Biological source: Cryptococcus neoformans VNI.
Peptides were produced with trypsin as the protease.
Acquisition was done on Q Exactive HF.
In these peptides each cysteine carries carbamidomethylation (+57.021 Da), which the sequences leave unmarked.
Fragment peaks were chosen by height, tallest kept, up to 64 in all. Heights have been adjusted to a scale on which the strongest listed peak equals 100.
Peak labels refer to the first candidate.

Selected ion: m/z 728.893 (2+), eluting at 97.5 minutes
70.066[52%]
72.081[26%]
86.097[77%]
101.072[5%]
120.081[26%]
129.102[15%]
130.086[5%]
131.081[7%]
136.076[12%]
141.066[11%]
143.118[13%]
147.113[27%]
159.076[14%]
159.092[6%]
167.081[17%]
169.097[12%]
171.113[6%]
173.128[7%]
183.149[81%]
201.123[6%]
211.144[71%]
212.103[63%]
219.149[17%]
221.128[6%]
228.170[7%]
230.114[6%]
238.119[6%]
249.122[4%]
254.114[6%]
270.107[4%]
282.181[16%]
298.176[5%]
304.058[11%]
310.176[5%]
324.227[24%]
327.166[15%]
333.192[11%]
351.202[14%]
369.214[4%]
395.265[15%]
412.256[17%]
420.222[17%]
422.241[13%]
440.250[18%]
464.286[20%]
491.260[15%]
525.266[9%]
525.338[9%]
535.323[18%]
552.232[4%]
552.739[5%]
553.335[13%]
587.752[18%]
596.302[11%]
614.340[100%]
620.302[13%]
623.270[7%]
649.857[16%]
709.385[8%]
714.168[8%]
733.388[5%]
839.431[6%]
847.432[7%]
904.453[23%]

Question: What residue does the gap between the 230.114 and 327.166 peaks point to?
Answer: Here the gap is 97.052, a match for proline (P) with its residue mass of 97.053.

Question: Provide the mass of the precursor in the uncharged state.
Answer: That works out to 1455.771 Da: (m/z − 1.00728) × 2.

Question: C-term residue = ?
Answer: K (lysine).

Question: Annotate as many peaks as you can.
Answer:
147.113  y1
333.192  y2
420.222  y3
491.260  y4
620.302  y5
733.388  y6
847.432  y7
904.453  y8
614.340  y11^2
649.857  y12^2
159.076  b2
230.114  b3
327.166  b4
440.250  b5
553.335  b6
129.102  y1-H2O
130.086  y1-NH3
141.066  b2-H2O
212.103  b3-H2O
422.241  b5-H2O
535.323  b6-H2O
131.081  a2
412.256  a5
525.338  a6
143.118  int. LG-CO
169.097  int. AP
171.113  int. LG
183.149  int. PI-CO
211.144  int. PI
282.181  int. API
324.227  int. PIL
369.214  int. SAPI
395.265  int. APIL
70.066  immonium P
86.097  immonium L/I
159.092  immonium W

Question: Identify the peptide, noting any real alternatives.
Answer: ASAPILGNIEASWK
Match confidence: 99%

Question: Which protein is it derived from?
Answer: Cytochrome c oxidase subunit 4 (CNAG_01991, J9W241), residues 34 to 47.

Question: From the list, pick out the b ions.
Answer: b2, b3, b4, b5 and b6.

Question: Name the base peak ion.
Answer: The identity of the m/z 614.340 peak is y11^2: the last 11 residues (PILGNIEASWK), charge 2+.